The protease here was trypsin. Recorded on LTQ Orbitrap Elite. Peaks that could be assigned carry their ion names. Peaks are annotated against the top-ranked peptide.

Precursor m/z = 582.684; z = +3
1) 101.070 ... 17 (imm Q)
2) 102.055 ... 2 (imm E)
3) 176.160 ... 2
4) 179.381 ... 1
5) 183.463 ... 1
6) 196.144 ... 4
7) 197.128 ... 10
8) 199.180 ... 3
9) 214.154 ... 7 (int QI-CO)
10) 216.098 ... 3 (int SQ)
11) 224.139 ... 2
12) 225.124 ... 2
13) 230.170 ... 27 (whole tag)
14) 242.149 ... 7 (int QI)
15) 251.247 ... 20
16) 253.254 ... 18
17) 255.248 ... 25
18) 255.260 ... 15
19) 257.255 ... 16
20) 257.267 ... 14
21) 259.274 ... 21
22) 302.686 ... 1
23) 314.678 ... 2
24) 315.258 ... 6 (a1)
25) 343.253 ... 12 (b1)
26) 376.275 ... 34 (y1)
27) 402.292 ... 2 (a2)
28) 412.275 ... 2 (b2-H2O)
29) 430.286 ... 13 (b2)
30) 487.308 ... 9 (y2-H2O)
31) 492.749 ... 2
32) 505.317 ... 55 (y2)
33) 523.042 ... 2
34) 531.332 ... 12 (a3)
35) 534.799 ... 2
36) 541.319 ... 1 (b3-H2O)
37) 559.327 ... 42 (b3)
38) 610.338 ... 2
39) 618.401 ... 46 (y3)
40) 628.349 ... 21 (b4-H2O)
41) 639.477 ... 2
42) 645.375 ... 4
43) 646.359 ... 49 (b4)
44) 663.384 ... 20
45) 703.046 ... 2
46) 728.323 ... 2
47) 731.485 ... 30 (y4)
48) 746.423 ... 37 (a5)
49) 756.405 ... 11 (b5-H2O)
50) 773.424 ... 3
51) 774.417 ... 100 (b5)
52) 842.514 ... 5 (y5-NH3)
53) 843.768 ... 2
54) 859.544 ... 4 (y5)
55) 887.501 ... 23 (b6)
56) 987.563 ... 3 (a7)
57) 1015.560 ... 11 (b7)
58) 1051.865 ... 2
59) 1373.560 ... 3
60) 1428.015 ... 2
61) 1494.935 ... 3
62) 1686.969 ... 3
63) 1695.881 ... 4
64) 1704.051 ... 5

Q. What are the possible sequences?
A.
1. [+229.1629]-ISESQIQLLEK[+229.1629] [near certain, 99%]

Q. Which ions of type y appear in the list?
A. y1, y2, y3, y4 and y5.